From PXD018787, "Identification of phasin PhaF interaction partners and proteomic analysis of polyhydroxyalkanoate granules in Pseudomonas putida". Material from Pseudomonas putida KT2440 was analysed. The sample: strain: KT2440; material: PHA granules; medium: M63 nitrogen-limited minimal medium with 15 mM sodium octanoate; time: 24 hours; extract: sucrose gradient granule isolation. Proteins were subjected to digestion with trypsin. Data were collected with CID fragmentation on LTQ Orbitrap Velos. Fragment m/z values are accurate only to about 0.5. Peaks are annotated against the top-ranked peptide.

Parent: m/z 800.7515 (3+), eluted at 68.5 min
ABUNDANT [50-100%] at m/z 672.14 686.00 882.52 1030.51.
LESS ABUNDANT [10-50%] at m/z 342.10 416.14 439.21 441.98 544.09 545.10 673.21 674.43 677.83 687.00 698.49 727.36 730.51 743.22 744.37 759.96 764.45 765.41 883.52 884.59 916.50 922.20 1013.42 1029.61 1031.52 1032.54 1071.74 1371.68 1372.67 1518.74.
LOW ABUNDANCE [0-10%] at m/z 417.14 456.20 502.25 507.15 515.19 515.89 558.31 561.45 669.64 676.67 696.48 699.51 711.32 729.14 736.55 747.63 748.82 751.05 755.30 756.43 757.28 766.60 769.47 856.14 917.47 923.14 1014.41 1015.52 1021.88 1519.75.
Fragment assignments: 558.31 -> y5, 882.52 -> y8 +PNI, 441.98 -> y8++, 1029.61 -> y9 +F, 686.00 -> y12++ +PDE, 743.22 -> y13++ +N, 502.25 -> b5, 916.50 -> b9, 1030.51 -> b10 +N, 1371.68 -> b13 +PDE, 1518.74 -> b14 +F, 759.96 -> b14++, 922.20 -> b17++ +PNI, 1021.88 -> b19++ +QA, 1013.42 -> b10-NH3, 751.05 -> b14-H2O++, 883.52 -> y8 iso1, 917.47 -> b9 iso1, 1014.41 -> b10-NH3 iso1, 1031.52 -> b10 iso1, 1372.67 -> b13 iso1, 1519.75 -> b14 iso1
Rank 1: YPAGITAEINPDEFPNIQAVLK
ID confidence: 0.90
PTMs: none | Formula: C110H170N26O34 | Intensity explained: 48% | Backbone bonds with an ion: 7 of 21 | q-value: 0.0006 | From protein: Long-chain-fatty-acid--CoA ligase (fadD-I, Q88EB7) | Position in protein: 10-31 | Protein's organism: Pseudomonas putida